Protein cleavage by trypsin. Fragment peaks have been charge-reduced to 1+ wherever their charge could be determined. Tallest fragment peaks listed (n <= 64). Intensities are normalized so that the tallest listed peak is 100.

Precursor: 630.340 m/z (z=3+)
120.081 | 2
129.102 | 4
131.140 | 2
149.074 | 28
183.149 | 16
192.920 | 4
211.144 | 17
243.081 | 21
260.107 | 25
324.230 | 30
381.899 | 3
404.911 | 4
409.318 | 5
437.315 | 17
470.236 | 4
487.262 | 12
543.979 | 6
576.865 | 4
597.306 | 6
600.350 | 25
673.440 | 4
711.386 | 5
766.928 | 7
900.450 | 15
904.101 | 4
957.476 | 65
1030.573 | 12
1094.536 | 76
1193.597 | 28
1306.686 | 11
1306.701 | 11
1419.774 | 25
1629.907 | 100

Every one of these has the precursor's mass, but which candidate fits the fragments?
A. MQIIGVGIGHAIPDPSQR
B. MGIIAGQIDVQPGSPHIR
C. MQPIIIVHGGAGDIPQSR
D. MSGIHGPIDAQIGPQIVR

Answer: C
Series b and y, matched ions: 3 for A, 0 for B, 13 for C and 0 for D.

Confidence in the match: very high
Assignments: 1629.907 y16, 1094.536 y11, 957.476 y10, 324.230 int(PII), 1193.597 y12, 1419.774 y14, 600.350 y5, 260.107 b2, 243.081 b2-NH3, 437.315 int(PIII), 211.144 int(PI), 183.149 int(PI-CO), 900.450 y9, 487.262 y4, 1306.686 y13, 766.928 y15²⁺, 597.306 y12²⁺, 673.440 int(PIIIVH), 470.236 b4